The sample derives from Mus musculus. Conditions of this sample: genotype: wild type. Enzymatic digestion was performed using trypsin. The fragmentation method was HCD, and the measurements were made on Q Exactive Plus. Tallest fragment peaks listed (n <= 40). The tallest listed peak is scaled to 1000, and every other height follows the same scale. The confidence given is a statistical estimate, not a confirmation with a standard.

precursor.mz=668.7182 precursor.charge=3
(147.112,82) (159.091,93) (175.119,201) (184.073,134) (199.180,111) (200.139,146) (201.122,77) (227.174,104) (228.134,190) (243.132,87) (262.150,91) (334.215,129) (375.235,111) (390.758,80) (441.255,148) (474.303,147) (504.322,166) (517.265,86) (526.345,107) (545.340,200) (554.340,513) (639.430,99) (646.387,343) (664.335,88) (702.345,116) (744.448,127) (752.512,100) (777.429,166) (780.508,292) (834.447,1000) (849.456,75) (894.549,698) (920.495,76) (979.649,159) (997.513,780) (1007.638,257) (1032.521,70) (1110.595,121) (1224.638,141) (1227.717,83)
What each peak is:
| m/z | ion |
|---|---|
| 175.119 | y1 |
| 262.150 | y2 |
| 375.235 | y3 |
| 474.303 | y4 |
| 545.340 | y5 |
| 646.387 | y6 |
| 777.429 | y7 |
| 834.447 | y8 |
| 997.513 | y9 |
| 1110.595 | y10 |
| 1224.638 | y11 |
| 441.255 | b4 |
| 554.340 | b5 |
| 334.215 | b6(2+) |
| 780.508 | b7 |
| 390.758 | b7(2+) |
| 894.549 | b8 |
| 1007.638 | b9 |
| 504.322 | b9(2+) |
| 1227.717 | b11 |
| 526.345 | a5 |
| 752.512 | a7 |
| 199.180 | int(IL-CO) |
| 200.139 | int(NI-CO) |
| 201.122 | int(LS) |
| 227.174 | int(IL) |
| 228.134 | int(NI) |
Ranked matches:
1. RVANILINLYGMTAVLSR - 99%
Mods: none | Formula: C89H154N26O24S | Theoretical neutral mass: 2003.1350 Da | Precursor mass error: -1.1 ppm | Bond coverage: 14 of 17 | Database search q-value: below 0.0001 | Protein: Complex I assembly factor ACAD9, mitochondrial (Acad9, Q8JZN5) | Residues: 536-553 | Organism: Mus musculus | Measured neutral mass: 2003.133 Da | Residues whose order the peaks leave open: R1-N4